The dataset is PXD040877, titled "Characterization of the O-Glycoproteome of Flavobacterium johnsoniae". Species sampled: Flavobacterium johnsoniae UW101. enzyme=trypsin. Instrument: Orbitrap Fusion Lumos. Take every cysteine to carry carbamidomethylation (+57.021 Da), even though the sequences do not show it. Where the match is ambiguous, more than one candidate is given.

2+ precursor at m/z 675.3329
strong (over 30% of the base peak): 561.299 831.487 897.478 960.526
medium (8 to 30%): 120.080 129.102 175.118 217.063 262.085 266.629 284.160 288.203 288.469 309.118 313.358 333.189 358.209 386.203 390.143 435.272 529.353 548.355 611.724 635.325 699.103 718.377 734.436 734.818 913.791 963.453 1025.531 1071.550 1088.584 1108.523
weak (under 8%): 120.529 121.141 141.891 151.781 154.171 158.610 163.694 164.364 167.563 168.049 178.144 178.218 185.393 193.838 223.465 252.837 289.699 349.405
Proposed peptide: M[+15.9949]NQEPWLFLR (99%)
PTMs: oxidation on M1
Elemental formula: C62H92N16O16S
Precursor error: -6.3 ppm
Matched intensity: 41%
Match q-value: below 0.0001
Measured neutral mass: 1348.651 Da
What each peak is: 831.487 is y6, 960.526 is y7, 262.085 is b2, 288.203 is y2, 175.118 is y1, 435.272 is y3, 390.143 is b3, 1088.584 is y8, 120.080 is F immonium, 548.355 is y4, 734.436 is y5